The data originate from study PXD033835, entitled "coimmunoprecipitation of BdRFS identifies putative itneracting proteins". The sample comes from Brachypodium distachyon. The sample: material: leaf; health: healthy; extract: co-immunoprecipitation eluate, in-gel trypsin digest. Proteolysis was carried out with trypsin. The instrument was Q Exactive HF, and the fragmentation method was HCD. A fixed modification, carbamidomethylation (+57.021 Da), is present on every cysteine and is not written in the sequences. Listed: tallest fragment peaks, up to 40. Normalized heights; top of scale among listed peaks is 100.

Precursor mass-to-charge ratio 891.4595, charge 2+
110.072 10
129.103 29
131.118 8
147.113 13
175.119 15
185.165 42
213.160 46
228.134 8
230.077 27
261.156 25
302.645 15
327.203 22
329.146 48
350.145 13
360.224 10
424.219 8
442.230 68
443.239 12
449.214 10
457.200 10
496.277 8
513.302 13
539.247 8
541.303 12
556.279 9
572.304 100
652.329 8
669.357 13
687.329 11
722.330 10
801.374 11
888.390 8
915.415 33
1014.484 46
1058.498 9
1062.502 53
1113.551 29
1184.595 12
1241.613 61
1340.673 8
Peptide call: LVNDVGAVVNNDPDVNK (confident, 99%)
Molecular formula: C75H124N22O28; Precursor error: +5.0 ppm; Explained intensity: 78%; Backbone bonds with an ion: 14 of 16; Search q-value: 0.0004; Source protein: Alpha-1,4 glucan phosphorylase (LOC100827967, I1HTF8); Protein positions: 621-637; Organism: Brachypodium distachyon; Observed mass: 1780.904 Da
Explained peaks: y1-18 129.10, y1 147.11, a2 185.17, b2 213.16, int(VGA) 228.13, int(ND) 230.08, y2 261.16, b3 327.20, int(VND) 329.15, y3 360.22, b4-18 424.22, b4 442.23, a5 513.30, b5 541.30, y5 572.30, b7-17 652.33, b7 669.36, y6 687.33, y7 801.37, y8 915.42, y9 1014.48, y10 1113.55, y11 1184.60, y12 1241.61, y13 1340.67